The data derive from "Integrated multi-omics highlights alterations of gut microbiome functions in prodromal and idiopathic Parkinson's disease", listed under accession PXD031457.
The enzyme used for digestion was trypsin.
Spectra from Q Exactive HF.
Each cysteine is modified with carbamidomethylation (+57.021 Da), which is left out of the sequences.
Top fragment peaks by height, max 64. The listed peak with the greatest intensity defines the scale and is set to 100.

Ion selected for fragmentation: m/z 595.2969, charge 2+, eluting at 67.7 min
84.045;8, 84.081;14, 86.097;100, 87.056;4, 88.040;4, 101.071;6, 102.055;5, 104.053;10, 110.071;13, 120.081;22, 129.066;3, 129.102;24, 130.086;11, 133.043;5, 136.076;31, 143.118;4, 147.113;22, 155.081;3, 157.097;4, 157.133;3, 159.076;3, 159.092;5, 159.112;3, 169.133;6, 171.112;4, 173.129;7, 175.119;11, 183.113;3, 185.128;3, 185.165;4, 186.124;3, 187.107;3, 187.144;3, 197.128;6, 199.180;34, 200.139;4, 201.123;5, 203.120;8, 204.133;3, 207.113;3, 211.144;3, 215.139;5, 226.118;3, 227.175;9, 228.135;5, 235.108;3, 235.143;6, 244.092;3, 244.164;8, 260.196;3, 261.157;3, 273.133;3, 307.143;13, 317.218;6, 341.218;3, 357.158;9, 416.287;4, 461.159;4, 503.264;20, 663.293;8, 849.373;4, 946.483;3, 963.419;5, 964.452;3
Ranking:
* IINWCPVCK, 0.99
Modified residues: only the fixed ones | Theoretical neutral mass: 1188.5784 Da | Intensity explained: 57% | Bond coverage: 6 of 8 | Neutral mass: 1188.579 Da
Explained peaks:
immonium K-NH3	84.081
immonium L/I	86.097
immonium N	87.056
y1-H2O	129.102
y1-NH3	130.086
immonium C(cam)	133.043
y1	147.113
immonium W	159.092
int(PV-CO)	169.133
int(PV)	197.128
a2	199.180
int(IN-CO)	200.139
b2	227.175
int(IN)	228.135
y2	307.143
b3	341.218
int(CPV)	357.158
int(NWC)	461.159
y4	503.264
y5	663.293
y6	849.373
y7	963.419